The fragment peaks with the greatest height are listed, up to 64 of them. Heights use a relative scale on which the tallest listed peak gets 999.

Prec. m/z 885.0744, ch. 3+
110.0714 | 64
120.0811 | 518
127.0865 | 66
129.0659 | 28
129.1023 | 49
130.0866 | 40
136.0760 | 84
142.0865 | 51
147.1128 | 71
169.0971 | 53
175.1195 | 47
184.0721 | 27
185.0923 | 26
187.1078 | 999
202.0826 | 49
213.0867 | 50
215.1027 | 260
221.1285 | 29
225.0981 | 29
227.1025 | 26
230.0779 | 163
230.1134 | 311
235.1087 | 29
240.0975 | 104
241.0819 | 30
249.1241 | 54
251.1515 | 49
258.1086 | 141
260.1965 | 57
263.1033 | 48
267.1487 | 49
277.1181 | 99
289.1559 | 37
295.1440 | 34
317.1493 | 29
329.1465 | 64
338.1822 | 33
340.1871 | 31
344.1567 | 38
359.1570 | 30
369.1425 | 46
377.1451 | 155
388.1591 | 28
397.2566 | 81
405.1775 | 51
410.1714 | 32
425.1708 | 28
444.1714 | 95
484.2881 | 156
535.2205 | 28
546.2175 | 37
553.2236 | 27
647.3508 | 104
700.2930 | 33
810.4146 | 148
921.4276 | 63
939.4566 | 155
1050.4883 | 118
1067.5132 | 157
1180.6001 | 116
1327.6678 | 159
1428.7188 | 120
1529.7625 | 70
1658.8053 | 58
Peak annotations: y1 +K = 147.1128; y2 +L = 260.1965; y3 +H = 397.2566; y4 +S = 484.2881; y5 +Y = 647.3508; y6 +Y = 810.4146; y7 +E = 939.4566; y8 +Q = 1067.5132; y9 +L = 1180.6001; y10 +F = 1327.6678; y11 +T = 1428.7188; y12 +T = 1529.7625; y13 +E = 1658.8053; b2 +DV = 215.1027; b3 +N = 329.1465; b4 +D = 444.1714; y1-H2O = 129.1023; y1-NH3 = 130.0866; y8-NH3 = 1050.4883; a2 = 187.1078; internal ND-CO = 202.0826; internal TF-CO = 221.1285; internal SH = 225.0981; internal ND = 230.0779; internal EQ-CO = 230.1134; internal DF-CO = 235.1087; internal EQ-H2O = 240.0975; internal TF = 249.1241; internal HL = 251.1515; internal EQ = 258.1086; internal DF = 263.1033; internal FF-CO = 267.1487; internal FE = 277.1181; internal FF = 295.1440; internal SHL = 338.1822; internal QET = 359.1570; internal NDF = 377.1451; internal YSH = 388.1591; internal FEQ = 405.1775; internal DFF = 410.1714; imm(H) = 110.0714; imm(F) = 120.0811; imm(Y) = 136.0760
Hits:
1. DVNDFFEQETTFLQEYYSHLK, 0.99
Precursor mass error: -0.2 ppm | Explained intensity: 87% | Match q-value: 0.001 | Order taken from the database: D1-V2, F5-Q8

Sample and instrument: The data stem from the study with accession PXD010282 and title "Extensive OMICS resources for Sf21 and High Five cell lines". Organisms in this study: Spodoptera frugiperda and Trichoplusia ni. Sample conditions: strain: Sf21; material: cells; extract: tryptic peptides, high pH reversed-phase prefractionated; method: MaxQuant Andromeda peak list, HCD FTMS. Enzyme used for proteolysis: trypsin. Note that fragments of known charge are reported as if singly charged.